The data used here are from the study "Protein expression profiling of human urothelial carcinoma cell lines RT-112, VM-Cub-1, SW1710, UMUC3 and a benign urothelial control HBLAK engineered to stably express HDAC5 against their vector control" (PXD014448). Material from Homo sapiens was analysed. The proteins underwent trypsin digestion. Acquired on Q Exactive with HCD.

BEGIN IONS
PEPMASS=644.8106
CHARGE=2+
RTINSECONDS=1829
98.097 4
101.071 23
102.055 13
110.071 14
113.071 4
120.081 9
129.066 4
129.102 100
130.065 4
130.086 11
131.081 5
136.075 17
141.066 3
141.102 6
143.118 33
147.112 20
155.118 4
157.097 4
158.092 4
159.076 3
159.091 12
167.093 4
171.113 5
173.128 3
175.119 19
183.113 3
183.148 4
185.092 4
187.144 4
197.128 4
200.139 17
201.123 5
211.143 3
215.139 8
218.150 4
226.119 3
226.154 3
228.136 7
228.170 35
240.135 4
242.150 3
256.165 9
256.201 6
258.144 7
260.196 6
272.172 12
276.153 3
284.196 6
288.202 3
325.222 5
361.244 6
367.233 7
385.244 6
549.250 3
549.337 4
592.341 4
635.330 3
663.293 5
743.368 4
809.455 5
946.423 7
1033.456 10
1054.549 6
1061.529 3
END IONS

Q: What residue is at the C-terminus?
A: Lysine (K)

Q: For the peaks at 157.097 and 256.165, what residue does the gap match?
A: The separation is 99.068, consistent with valine (V) at residue mass 99.068.

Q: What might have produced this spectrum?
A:
* (+57.02)-VVSPWNSEDAK [fairly high]

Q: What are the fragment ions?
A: 147.112 y1 | 218.150 y2 | 549.250 y5 | 663.293 y6 | 946.423 y8 | 1033.456 y9 | 157.097 b1 | 256.165 b2 | 130.086 y1-NH3 | 200.139 y2-H2O | 201.123 y2-NH3 | 129.102 a1 | 228.170 a2 | 102.055 E immonium | 159.091 W immonium

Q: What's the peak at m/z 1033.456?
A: The m/z 1033.456 peak is y9, meaning the last 9 residues (SPWNSEDAK), charge 1+.

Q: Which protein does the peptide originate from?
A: Pyruvate dehydrogenase E1 component subunit beta, mitochondrial (PDHB, P11177), residues 174 to 184.

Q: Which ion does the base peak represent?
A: The peak at m/z 129.102 comes from a1, that is, the first residue (V), charge 1+, minus CO.